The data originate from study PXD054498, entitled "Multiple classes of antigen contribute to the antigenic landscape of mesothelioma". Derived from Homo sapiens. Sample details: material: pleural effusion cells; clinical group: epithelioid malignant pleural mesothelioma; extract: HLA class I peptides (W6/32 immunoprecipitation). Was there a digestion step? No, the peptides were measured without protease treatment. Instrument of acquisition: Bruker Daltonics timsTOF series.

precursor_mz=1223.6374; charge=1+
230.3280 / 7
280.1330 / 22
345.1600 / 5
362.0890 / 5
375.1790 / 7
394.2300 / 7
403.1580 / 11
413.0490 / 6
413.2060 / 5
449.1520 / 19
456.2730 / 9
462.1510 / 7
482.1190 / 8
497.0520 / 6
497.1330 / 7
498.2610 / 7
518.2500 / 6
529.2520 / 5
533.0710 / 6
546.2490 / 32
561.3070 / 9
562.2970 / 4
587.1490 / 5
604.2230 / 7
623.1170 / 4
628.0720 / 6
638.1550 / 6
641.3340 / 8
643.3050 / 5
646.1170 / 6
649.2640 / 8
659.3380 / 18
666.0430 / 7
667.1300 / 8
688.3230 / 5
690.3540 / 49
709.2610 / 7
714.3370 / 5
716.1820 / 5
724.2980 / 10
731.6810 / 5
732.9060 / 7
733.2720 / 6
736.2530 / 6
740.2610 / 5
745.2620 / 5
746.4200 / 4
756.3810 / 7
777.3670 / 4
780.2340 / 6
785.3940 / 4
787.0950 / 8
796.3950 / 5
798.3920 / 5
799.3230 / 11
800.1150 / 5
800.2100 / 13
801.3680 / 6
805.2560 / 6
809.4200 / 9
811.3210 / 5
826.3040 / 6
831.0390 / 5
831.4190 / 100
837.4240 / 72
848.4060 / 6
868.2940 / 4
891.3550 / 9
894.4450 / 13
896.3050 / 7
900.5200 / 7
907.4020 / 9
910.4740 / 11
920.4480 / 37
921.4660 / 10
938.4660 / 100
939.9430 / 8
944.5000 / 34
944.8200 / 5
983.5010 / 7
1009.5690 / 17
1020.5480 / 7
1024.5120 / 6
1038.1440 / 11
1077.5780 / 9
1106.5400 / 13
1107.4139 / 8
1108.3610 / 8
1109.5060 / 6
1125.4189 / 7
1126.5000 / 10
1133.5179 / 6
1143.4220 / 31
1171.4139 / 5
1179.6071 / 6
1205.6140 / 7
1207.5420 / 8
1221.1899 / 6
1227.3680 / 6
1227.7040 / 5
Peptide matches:
- AAHLPAEFTPAV - 99%
Molecular formula: C57H86N14O16
Monoisotopic mass: 1222.6346 Da
Mass error: -3.7 ppm
Intensity explained: 45%
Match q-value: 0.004
Protein: Hemoglobin subunit alpha (HBA1, P69905)
Location: 111-122
Protein's organism: Homo sapiens
Measured neutral mass: 1222.630 Da
Residues the ladder does not order: A1-H3, P5-A6, P10-A11
Matched peaks:
280.1330 → b(3)
546.2490 → int(PAEFT)
561.3070 → b(6)
643.3050 → int(PAEFTP)
690.3540 → b(7)
809.4200 → a(8)
831.4190 → y(8)
837.4240 → b(8)
910.4740 → a(9)
920.4480 → b(9)-H2O
921.4660 → b(9)-H2O 13C
938.4660 → b(9)
944.5000 → y(9)
1106.5400 → b(11)
1205.6140 → prec-H2O